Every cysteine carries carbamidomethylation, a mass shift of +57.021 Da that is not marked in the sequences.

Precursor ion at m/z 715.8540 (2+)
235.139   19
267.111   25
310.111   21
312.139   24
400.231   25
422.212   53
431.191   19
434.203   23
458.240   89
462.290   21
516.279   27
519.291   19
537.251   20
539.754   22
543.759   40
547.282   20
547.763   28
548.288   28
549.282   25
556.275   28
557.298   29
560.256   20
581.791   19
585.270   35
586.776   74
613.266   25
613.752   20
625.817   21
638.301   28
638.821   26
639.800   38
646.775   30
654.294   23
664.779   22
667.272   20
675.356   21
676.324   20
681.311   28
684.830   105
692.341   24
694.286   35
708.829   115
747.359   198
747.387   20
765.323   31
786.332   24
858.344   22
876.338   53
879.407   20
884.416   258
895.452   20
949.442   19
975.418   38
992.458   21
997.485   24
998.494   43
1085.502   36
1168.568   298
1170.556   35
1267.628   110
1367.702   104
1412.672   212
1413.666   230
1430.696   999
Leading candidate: YVGNIHGDEALSR
ID confidence: 0.99
PTMs: none
Chemical formula: C61H95N19O21
Mass error: -1.1 ppm
Matched intensity: 52%
Measured neutral mass: 1429.693 Da
Peak assignments:
235.139  a2
310.111  int HGD
422.212  int GNIH
434.203  b4
519.291  a5
547.282  b5
547.763  y10-NH3²⁺
556.275  y10²⁺
557.298  y5-H2O
585.270  b11²⁺
747.359  y7
884.416  y8
997.485  y9
1168.568  y11
1267.628  y12
1430.696  p

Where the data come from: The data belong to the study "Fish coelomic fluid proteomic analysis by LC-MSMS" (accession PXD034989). Digested with trypsin. Instrument of acquisition: timsTOF Pro.